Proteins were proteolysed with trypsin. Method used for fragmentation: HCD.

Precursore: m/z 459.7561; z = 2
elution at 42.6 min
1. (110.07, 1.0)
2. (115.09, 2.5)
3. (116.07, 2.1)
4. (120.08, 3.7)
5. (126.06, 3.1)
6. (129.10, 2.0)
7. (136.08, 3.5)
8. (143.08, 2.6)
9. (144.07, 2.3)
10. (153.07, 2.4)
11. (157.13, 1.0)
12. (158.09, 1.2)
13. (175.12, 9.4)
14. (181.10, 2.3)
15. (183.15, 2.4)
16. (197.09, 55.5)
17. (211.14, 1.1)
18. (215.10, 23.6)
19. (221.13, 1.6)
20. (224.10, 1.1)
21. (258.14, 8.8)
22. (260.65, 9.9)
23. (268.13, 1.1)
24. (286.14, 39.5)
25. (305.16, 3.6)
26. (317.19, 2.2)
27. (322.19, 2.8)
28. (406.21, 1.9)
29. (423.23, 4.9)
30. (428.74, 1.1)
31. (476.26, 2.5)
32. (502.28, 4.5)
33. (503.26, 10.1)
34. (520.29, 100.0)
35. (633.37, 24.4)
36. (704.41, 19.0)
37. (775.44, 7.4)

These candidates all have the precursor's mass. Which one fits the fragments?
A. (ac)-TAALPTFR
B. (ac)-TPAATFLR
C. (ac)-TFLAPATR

Which one? A, (ac)-TAALPTFR.

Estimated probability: 99%
Labelled peaks: 520.29 y4, 197.09 b2-H2O, 286.14 b3, 633.37 y5, 215.10 b2, 704.41 y6, 503.26 y4-NH3, 260.65 y4^2+, 175.12 y1, 258.14 a3, 775.44 y7, 423.23 y3, 502.28 y4-H2O, 120.08 F immonium, 305.16 y2-NH3, 322.19 y2, 143.08 int(AA), 115.09 int(AA-CO), 183.15 int(LP-CO), 144.07 b1, 317.19 y5^2+, 116.07 a1, 406.21 y3-NH3, 158.09 y1-NH3, 268.13 b3-H2O, 211.14 int(LP)